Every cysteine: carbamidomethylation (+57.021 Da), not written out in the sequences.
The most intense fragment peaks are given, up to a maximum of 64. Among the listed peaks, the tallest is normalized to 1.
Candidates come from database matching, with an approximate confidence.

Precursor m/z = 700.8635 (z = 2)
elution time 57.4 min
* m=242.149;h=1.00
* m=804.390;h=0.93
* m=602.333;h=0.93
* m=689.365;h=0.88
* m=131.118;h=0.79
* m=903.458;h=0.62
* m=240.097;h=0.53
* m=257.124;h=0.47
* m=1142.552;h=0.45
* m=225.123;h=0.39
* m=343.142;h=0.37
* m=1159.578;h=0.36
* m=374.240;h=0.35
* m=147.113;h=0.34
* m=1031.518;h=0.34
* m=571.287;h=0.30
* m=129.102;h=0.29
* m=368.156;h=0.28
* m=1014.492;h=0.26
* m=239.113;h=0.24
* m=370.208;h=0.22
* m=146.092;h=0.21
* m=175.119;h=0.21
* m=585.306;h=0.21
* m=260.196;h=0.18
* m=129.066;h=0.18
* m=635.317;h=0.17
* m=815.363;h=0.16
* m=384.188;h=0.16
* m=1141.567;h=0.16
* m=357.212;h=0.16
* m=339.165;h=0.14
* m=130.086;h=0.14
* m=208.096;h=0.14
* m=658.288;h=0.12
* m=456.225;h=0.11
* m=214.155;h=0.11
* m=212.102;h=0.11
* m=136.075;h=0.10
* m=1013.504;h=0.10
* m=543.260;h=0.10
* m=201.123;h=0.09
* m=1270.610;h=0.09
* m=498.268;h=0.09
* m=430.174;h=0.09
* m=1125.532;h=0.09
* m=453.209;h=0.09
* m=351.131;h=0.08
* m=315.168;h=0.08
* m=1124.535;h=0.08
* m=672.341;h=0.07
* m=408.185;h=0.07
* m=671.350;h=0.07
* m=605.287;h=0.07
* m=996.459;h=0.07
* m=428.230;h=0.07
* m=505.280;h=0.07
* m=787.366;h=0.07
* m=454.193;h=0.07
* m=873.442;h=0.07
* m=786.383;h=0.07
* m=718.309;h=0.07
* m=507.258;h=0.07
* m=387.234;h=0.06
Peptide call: IQQQVDSPMNLK
Estimated probability: 99%
Other contenders: nothing close
Modifications: none
Calculated mass: 1399.7129 Da
Share of listed intensity explained: 70%
Bonds covered: 10 of 11
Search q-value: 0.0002
Measured neutral mass: 1399.712 Da
Order not shown by the fragments: I1-Q2
Assigned peaks: y1 = 147.113; y2 = 260.196; y3 = 374.240; y4 = 505.280; y5 = 602.333; y6 = 689.365; y7 = 804.390; y8 = 903.458; y9 = 1031.518; y10 = 1159.578; b2 = 242.149; b3 = 370.208; b4 = 498.268; y1-H2O = 129.102; y1-NH3 = 130.086; y3-NH3 = 357.212; y5-NH3 = 585.306; y6-H2O = 671.350; y6-NH3 = 672.341; y7-H2O = 786.383; y7-NH3 = 787.366; y9-H2O = 1013.504; y9-NH3 = 1014.492; y9-H2O++ = 507.258; y10-H2O = 1141.567; y10-NH3 = 1142.552; y10-H2O++ = 571.287; y11-NH3 = 1270.610; y11-H2O++ = 635.317; b2-NH3 = 225.123; a2 = 214.155; QQ internal = 257.124; PMN internal = 343.142; SPMN internal = 430.174; PMNL internal = 456.225

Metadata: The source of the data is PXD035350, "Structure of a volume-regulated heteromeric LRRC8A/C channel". The study covers Homo sapiens and Mus musculus. The enzyme used for digestion was trypsin. The mass spectrometer was Orbitrap Exploris 480.